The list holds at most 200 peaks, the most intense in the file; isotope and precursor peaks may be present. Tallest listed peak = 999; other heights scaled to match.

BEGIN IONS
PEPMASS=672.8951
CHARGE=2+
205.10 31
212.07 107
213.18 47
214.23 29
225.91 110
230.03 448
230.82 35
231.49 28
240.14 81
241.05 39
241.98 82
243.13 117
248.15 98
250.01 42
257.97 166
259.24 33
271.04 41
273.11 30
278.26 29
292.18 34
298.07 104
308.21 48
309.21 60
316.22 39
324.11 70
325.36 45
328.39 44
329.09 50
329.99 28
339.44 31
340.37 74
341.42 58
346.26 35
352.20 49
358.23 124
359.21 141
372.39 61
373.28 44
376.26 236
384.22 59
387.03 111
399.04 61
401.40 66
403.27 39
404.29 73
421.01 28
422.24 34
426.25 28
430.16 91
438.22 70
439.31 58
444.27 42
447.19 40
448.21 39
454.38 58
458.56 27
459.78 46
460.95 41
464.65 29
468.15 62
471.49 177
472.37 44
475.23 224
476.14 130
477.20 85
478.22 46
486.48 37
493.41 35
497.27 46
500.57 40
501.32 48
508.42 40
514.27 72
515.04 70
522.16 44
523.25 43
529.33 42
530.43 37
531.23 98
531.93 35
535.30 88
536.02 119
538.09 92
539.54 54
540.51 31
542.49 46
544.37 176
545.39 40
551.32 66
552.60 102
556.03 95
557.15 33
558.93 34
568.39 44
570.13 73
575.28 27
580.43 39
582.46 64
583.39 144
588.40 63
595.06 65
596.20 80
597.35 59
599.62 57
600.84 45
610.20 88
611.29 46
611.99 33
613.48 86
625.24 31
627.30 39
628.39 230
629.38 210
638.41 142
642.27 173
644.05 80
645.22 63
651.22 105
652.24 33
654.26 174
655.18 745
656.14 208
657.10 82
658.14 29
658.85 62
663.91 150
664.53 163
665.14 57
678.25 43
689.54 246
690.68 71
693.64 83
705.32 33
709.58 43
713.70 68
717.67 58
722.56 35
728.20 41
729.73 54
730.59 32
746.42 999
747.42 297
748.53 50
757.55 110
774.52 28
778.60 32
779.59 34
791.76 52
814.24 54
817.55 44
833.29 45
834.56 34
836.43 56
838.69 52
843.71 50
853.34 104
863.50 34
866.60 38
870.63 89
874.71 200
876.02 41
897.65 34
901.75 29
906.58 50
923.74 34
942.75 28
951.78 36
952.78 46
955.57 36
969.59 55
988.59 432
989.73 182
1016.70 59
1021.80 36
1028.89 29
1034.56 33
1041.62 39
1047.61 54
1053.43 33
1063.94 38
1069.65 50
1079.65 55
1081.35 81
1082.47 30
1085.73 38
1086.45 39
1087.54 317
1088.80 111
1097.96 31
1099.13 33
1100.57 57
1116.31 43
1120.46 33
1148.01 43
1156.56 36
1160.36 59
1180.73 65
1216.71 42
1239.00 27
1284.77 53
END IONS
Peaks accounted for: y7+ = 746.42, a2+ = 230.03, y9+ = 988.59, y10+ = 1087.54, y7+ isotope = 747.42, y6+ = 689.54, y3+ = 376.26, y4+ = 475.23, y8+ = 874.71, y9+ isotope = 989.73, b4+ = 471.49, y10++ = 544.37, b2+ = 257.97, precursor-H2O++ = 663.91, b6-H2O+ = 638.41, y3-NH3+ = 359.21, y3-H2O+ = 358.23, b7+ = 757.55, y2+ = 248.15, b8+ = 870.63, b2-H2O+ = 240.14, y6+ isotope = 690.68, y5+ = 588.40, b10-H2O+ = 1079.65, b9+ = 969.59, b4+ isotope = 472.37
Candidate sequences:
  [Carbamidomethyl]-SLVNKGTLVQTK: 0.50

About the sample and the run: Sampled organism(s): Mus musculus. The study identifies proteins that bind PDZD8 in mouse Neuro2A cells. FLAG-PDZD8 complexes were purified with anti-FLAG antibody from cells stably expressing FLAG-PDZD8 or a control vector, and peptides found in the control were subtracted from those in the FLAG-PDZD8 pull-down. Recorded for this sample: strain: Neuro2A; material: anti-FLAG immunoprecipitate from whole cell extract; extract: anti-FLAG affinity purification, SDS-PAGE. Digested with trypsin. The mass spectrometer was LTQ Orbitrap. MS2 resolution: low (0.5 m/z tolerance).